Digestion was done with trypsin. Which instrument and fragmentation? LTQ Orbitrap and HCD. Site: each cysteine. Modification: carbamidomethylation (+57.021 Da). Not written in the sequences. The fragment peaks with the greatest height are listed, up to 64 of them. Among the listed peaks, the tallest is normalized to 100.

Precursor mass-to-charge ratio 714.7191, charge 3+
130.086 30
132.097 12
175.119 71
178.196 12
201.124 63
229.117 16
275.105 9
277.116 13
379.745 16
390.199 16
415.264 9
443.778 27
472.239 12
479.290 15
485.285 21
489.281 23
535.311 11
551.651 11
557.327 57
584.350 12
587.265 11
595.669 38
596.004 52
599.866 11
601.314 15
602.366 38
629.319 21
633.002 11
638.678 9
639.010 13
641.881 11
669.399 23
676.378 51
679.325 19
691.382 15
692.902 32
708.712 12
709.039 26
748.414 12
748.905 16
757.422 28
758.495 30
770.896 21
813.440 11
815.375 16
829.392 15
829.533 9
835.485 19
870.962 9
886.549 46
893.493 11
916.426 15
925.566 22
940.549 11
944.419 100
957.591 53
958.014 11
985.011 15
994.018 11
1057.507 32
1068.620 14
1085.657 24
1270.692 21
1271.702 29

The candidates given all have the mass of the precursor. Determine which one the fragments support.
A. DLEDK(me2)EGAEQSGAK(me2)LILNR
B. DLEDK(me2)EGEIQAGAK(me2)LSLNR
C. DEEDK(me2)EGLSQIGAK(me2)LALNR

It is B, DLEDK(me2)EGEIQAGAK(me2)LSLNR.

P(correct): 0.90
What each peak is:
y1	175.12
a2	201.12
b2	229.12
y6^2	379.75
y7^2	415.26
y8^2	443.78
internal K(me2)EGE	472.24
y9^2	479.29
y4	489.28
y5-18	584.35
y16^3	595.67
y16^3+i	596.00
y11^2	599.87
y5	602.37
b5	629.32
y18^3	676.38
y13^2	692.90
prec-18^3	708.71
prec-17^3	709.04
y14-18^2	748.41
y14-17^2	748.91
y14^2	757.42
y6	758.50
b14^2	770.90
b7	815.38
y7	829.53
y15^2	835.49
b16^2	870.96
y8	886.55
a8	916.43
y9-17	940.55
b8	944.42
y9	957.59
b9	1057.51
y10-17	1068.62
y10	1085.66